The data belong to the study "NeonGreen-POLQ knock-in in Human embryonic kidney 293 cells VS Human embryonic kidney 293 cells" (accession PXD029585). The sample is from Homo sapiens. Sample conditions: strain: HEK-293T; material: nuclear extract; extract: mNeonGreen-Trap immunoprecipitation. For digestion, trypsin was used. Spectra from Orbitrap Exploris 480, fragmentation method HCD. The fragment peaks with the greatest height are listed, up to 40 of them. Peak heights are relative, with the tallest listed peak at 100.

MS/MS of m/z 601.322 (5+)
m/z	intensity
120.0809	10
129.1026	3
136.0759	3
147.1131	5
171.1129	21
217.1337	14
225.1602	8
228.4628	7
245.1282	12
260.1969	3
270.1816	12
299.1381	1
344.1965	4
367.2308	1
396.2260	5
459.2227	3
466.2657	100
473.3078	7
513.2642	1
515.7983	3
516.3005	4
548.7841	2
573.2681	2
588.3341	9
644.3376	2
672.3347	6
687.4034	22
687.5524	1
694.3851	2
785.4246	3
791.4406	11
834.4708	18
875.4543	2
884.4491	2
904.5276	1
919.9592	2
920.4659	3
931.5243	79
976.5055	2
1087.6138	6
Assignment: NM[+15.9949]GKPAQPALSREELEALFLPYDLKR (confidence 0.60)
Observed mass: 3001.574 Da
Fragment annotation:
- 791.4406: y6
- 120.0809: Imm-F
- 396.2260: y6++
- 920.4659: b17++ 13C
- 136.0759: Imm-Y
- 694.3851: y5
- 919.9592: b17++
- 884.4491: b16++
- 976.5055: b18++
- 904.5276: y7